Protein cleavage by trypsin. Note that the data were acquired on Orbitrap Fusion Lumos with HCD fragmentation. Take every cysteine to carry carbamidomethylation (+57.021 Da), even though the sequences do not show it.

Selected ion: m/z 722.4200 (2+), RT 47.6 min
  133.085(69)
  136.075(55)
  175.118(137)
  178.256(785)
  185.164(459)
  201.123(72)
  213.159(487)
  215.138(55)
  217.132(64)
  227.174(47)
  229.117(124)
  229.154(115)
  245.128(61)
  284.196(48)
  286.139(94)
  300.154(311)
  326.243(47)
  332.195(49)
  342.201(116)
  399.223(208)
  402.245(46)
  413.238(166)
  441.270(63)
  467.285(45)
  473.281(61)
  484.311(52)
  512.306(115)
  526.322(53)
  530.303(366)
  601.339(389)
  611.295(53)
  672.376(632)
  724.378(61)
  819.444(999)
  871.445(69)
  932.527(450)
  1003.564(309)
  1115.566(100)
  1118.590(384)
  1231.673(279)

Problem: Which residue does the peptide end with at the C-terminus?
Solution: Arginine, symbol R.

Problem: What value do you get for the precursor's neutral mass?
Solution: 1442.825 Da, where the mass equals 2 times (m/z − 1.00728).

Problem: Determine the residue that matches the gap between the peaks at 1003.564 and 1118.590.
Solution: The residue mass of aspartate (D) is 115.027, which matches the gap of 115.026.

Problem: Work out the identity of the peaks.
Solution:
175.118,y1+
402.245,y3+
473.281,y4+
530.303,y5+
601.339,y6+
672.376,y7+
819.444,y8+
932.527,y9+
1003.564,y10+
1118.590,y11+
1231.673,y12+
213.159,b2+
326.243,b3+
441.270,b4+
512.306,b5+
185.164,a2+
484.311,a5+
201.123,int(LD-CO)
227.174,int(LL)
229.117,int(LD)
300.154,int(LDA)
332.195,int(ALF)
342.201,int(LLD)
413.238,int(LLDA)

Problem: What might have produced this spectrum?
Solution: VLLDALFAAGAQVR
Confidence in the match: very high
Other possibilities: none close

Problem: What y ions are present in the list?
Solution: y1, y3, y4, y5, y6, y7, y8, y9, y10, y11 and y12.

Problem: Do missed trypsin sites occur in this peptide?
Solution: Missed sites: 0.

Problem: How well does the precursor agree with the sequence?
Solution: Taking 722.4196 as the calculated m/z, the error equals +0.6 ppm.

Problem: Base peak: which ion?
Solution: The peak at m/z 819.444 is assigned to y8+, which represents the last 8 residues (FAAGAQVR), charge 1+.